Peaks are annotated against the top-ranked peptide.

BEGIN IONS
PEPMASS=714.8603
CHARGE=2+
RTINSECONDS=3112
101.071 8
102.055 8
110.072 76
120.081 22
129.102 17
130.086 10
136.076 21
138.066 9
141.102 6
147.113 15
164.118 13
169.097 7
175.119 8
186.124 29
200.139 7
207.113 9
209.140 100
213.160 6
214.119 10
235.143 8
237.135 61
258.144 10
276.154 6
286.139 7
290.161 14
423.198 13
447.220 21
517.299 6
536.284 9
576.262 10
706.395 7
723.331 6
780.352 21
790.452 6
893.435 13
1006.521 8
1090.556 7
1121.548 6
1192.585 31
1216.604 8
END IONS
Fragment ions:
| m/z | ion |
|---|---|
| 209.140 | a2 |
| 110.072 | immonium H |
| 237.135 | b2 |
| 1192.585 | y11 |
| 120.081 | immonium F |
| 780.352 | y7 |
| 447.220 | y4 |
| 129.102 | y1-H2O |
| 147.113 | y1 |
| 290.161 | b3-H2O |
| 893.435 | y8 |
| 423.198 | b4 |
| 130.086 | y1-NH3 |
| 576.262 | y5 |
| 258.144 | y2-H2O |
| 536.284 | b5 |
| 102.055 | immonium E |
| 1006.521 | y9 |
| 286.139 | int VAD |
| 706.395 | b7 |
| 1121.548 | y10 |
| 723.331 | y6 |
| 276.154 | y2 |
Candidate sequences:
1) HVADILGFEGNEK: very high
Formula: C63H97N17O21
Monoisotopic mass: 1427.7045 Da
Error: +1.1 ppm
Taxon: Drosophila melanogaster
Order not shown by the fragments: H1-V2, G10-N11

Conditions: The sample was obtained from Drosophila melanogaster. Digest: trypsin. The instrument in this experiment was Q Exactive; ions were fragmented by HCD.